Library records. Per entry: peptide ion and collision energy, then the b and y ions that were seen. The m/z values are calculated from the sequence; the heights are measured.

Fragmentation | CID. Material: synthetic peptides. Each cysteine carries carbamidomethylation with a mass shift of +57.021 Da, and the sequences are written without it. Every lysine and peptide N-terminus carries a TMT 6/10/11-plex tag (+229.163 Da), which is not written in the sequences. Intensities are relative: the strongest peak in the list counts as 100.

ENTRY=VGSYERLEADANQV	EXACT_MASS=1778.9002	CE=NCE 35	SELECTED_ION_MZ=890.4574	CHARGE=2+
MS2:
329.24:3.0 b1
386.26:1.0 b2
473.29:2.0 b3
582.32:7.0 b8^2+
617.29:4.0 y6
636.36:3.0 b4
675.35:100.0 b10^2+
710.87:5.0 b11^2+
765.40:8.0 b5
767.89:22.0 b12^2+
831.92:47.0 b13^2+
859.42:1.0 y8
921.50:2.0 b6
1015.52:6.0 y9
1034.58:1.0 b7
1144.56:1.0 y10
1163.63:5.0 b8
1234.66:2.0 b9
1307.62:2.0 y11
1349.69:6.0 b10
1394.65:1.0 y12
1420.73:2.0 b11
1451.68:8.0 y13
1534.77:3.0 b12

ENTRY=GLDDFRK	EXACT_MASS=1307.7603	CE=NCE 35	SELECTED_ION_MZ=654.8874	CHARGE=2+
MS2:
287.19:3.0 b1
376.28:23.0 y1
397.74:7.0 y4^2+
400.28:2.0 b2
455.25:2.0 y5^2+
467.25:2.0 b6^2+
515.30:37.0 b3
532.38:2.0 y2
630.33:100.0 b4
679.45:89.0 y3
777.40:4.0 b5
794.47:27.0 y4
909.50:3.0 y5
933.50:13.0 b6

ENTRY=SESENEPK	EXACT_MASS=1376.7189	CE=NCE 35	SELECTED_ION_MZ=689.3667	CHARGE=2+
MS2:
317.20:7.0 b1
376.28:9.0 y1
446.24:18.0 b2
473.33:100.0 y2
533.28:8.0 b3
602.37:5.0 y3
662.32:25.0 b4
716.41:17.0 y4
776.36:18.0 b5
845.46:4.0 y5
905.40:84.0 b6
932.49:22.0 y6
1002.46:2.0 b7
1061.53:6.0 y7

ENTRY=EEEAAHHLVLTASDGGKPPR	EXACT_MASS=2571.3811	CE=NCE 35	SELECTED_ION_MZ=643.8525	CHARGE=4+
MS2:
261.84:1.1 y5^3+
359.21:2.1 b1
369.22:4.3 y3
371.88:1.1 y9^3+
415.89:2.1 b9^3+
420.77:47.9 y6^2+
448.72:8.5 b6^2+
453.58:1.1 b10^3+
478.28:4.3 y7^2+
487.26:4.3 b11^3+
488.26:4.3 b2
510.94:2.1 b12^3+
517.25:54.2 b7^2+
521.80:4.3 y8^2+
539.95:2.1 b13^3+
557.31:16.0 y9^2+
559.66:53.2 y14^3+
573.79:34.0 b8^2+
578.29:1.1 b14^3+
597.30:19.2 b15^3+
605.35:10.6 y15^3+
607.84:43.6 y10^2+
616.31:22.3 b16^3+
617.30:40.4 b3
623.32:51.1 b9^2+
629.03:21.3 y16^3+
652.70:12.8 y17^3+
664.38:36.2 y11^2+
679.87:14.9 b10^2+
688.34:4.3 b4
695.72:7.4 y18^3+
713.91:100.0 y12^2+
726.48:3.2 y4
730.39:3.2 b11^2+
735.40:7.4 b17^3+
738.73:7.4 y19^3+
759.37:20.2 b5
765.91:5.3 b12^2+
767.75:2.1 b18^3+
770.46:77.6 y13^2+
783.50:2.1 y5
800.10:4.3 b19^3+
809.43:4.3 b13^2+
838.99:16.0 y14^2+
840.53:7.4 y6
866.94:14.9 b14^2+
895.45:12.8 b15^2+
896.43:36.2 b6
907.52:2.1 y15^2+
1113.62:1.1 y9